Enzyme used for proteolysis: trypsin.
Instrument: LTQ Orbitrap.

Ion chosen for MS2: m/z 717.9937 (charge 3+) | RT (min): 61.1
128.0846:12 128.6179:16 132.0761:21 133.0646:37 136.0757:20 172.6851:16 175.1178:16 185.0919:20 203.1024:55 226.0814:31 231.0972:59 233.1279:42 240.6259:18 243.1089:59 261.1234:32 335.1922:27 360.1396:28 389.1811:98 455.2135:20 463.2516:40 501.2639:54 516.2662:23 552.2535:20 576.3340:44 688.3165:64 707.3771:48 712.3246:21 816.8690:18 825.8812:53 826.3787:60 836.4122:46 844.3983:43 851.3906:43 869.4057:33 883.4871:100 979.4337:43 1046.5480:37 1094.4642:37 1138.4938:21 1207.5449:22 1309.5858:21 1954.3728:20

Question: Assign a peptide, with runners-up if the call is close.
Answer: NQTASPSSATLDQYGDGHFR, near certain

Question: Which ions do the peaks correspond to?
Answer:
688.32 → y6
826.38 → b9-H2O
243.11 → b2
825.88 → y15 2+
851.39 → y7
979.43 → y8
1094.46 → y9
869.41 → y16 2+
226.08 → b2-NH3
516.27 → y4
1207.54 → y10
712.32 → parent-NH3 3+
136.08 → immonium Y
816.87 → y15-H2O 2+
175.12 → y1
Likely co-fragmented peptide: TEELNKEVASNTEMIQTSK, charge 3, m/z 718.02; its peaks: b2 231.10, y3 335.19, b3 360.14, y4 463.25, y5 576.33, y6 707.38, y7 836.41